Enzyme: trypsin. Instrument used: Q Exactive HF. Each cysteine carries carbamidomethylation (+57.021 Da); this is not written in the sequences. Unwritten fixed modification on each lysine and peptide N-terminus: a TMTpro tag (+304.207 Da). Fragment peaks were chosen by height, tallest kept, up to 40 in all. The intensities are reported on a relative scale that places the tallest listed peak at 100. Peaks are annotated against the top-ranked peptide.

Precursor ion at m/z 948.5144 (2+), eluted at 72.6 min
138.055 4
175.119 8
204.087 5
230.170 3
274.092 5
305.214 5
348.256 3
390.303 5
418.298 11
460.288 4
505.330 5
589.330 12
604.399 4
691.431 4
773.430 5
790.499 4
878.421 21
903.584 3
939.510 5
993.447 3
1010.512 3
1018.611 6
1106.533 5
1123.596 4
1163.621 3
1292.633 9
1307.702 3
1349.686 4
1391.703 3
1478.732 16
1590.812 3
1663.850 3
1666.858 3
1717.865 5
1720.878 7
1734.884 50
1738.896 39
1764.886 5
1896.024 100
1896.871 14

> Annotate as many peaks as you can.
175.119 y1, 460.288 y4, 589.330 y5, 878.421 y8, 993.447 y9, 1106.533 y10, 1292.633 y12, 1391.703 y13, 1478.732 y14, 418.298 b1, 505.330 b2, 604.399 b3, 691.431 b4, 790.499 b5, 903.584 b6, 1018.611 b7, 1307.702 b10, 1590.812 b13-H2O, 390.303 a1, 939.510 parent-H2O^2, 1896.024 parent, 305.214 intact tag

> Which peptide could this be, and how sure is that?
LSVSVIDSSDEATIR
Probability: 99%

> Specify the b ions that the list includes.
b1, b2, b3, b4, b5, b6, b7 and b10.